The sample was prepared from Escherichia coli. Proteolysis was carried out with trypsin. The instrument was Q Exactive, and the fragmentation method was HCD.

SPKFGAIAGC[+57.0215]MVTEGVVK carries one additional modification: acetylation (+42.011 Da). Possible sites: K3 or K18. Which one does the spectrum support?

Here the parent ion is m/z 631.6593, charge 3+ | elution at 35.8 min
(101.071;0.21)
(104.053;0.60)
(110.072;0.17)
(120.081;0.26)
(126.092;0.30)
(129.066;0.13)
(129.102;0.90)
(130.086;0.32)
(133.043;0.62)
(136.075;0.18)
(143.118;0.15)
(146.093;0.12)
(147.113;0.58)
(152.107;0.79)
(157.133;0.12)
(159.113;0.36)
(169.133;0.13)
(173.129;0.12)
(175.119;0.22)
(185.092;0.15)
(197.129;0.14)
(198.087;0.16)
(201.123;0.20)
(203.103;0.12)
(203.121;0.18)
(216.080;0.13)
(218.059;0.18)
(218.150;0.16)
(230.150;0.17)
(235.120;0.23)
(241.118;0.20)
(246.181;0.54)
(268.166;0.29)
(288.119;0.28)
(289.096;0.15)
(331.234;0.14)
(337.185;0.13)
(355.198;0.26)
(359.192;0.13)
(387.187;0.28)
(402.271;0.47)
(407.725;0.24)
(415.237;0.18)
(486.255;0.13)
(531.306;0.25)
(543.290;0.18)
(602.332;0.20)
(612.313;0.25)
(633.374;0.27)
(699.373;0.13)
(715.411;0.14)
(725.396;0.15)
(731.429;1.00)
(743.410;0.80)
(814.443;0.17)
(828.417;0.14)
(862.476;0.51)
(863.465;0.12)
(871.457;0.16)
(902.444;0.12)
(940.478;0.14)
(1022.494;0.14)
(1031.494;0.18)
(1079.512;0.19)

There is a fit between y1 at 147.113, y7 at 731.429 and b7 at 743.410 and K3, and none between y1 at 147.113, y7 at 731.429 and b7 at 743.410 and K18. With the modification at K3, the peptide reads SPK[+42.0106]FGAIAGC[+57.0215]MVTEGVVK.

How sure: 85%
Identified fragments: y7 at 731.429, y1-H2O at 129.102, b7 at 743.410, imm C(cam) at 133.043, imm M at 104.053, y1 at 147.113, y2 at 246.181, y8 at 862.476, y4 at 402.271, y1-NH3 at 130.086, imm K(ac)-NH3 at 126.092, internal-PK[+42.0106] at 268.166, internal-TEG at 288.119, internal-VTEG at 387.187, b3 at 355.198, imm F at 120.081, y5 at 531.306, b6-H2O at 612.313, b8++ at 407.725, internal-GA-CO at 101.071, internal-VT at 201.123, y10 at 1079.512, b10 at 1031.494, internal-GC[+57.0215] at 218.059, internal-PK[+42.0106]FGA at 543.290, b8 at 814.443, b9 at 871.457, b7-H2O at 725.396, b2 at 185.092, internal-AGC[+57.0215] at 289.096, imm K(ac) at 143.118, y9 at 1022.494, a7 at 715.411, b3-H2O at 337.185, internal-GA at 129.066, y3++ at 173.129